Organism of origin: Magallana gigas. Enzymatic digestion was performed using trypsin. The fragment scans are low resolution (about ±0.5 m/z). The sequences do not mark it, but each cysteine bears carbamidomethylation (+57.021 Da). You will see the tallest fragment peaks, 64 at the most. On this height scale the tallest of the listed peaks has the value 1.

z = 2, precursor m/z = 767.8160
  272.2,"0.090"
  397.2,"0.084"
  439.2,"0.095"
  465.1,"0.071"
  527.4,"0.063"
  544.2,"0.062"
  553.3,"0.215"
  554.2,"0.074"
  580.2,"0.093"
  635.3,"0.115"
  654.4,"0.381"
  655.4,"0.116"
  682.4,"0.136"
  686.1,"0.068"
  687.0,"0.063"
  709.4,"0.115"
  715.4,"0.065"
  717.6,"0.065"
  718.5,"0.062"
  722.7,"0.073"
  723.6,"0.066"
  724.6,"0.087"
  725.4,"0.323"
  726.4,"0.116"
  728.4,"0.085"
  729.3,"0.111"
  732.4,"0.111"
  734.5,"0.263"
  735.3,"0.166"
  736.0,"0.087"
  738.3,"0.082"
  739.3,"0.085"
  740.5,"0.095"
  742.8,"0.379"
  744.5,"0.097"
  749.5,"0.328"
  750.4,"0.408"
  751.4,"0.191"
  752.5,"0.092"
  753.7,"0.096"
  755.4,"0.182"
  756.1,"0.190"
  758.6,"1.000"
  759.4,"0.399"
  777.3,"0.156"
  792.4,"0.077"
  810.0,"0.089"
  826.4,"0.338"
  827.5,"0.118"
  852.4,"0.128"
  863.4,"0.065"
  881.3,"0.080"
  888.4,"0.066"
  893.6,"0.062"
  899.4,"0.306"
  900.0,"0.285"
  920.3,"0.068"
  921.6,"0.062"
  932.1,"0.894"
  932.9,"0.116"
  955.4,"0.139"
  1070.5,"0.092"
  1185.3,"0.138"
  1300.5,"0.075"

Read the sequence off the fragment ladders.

Precursor (2+) at m/z 767.8160: neutral mass 1533.617 Da.

With water plus a proton (19.018) as the starting point, the y ladder from the C-terminus reads:
y? 439.2: +420.2 = a stretch of undetermined residues
y? 553.3: +114.1 = N
y? 654.4: +101.1 = T
y? 725.4: +71.0 = A
y? 826.4: +101.0 = T
y? 955.4: +129.0 = E
y? 1070.5: +115.1 = D
y? 1300.5: +230.0 = perhaps D + D, or E + T, or M + V (order unknown)
MH+ exceeds the last y ion by 234.1, corresponding to perhaps A + Y, or F + S, or H + P, or M(+15.99) + S (order unknown)

b ladder from the N-terminus, baseline proton = 1.007:
b? 465.1: +464.1 = a stretch of undetermined residues
b? 580.2: +115.1 = D
b? 881.3: +301.1 = perhaps D + W (order unknown)

Together the steps give <gap 234.1><gap 230.0>DETATN<gap 420.2>, with each open stretch written as its mass.

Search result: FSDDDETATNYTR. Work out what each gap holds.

234.1 Da is FS, whose residues add up to 234.100.
230.0 Da is DD, whose residues add up to 230.054.
420.2 Da is YTR, whose residues add up to 420.212.
Total: 1533.622 Da calculated, 1533.617 Da from the precursor.

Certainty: 99%
Peak identities:
y3: 439.2
b4: 465.1
y4: 553.3
y4 iso1: 554.2
b5: 580.2
y5: 654.4
y5 iso1: 655.4
y6: 725.4
y6 iso1: 726.4
precursor-H2O²⁺: 758.6
b7-H2O: 792.4
y7: 826.4
y7 iso1: 827.5
b8-H2O: 863.4
b8: 881.3
y8: 955.4
y9: 1070.5
y11: 1300.5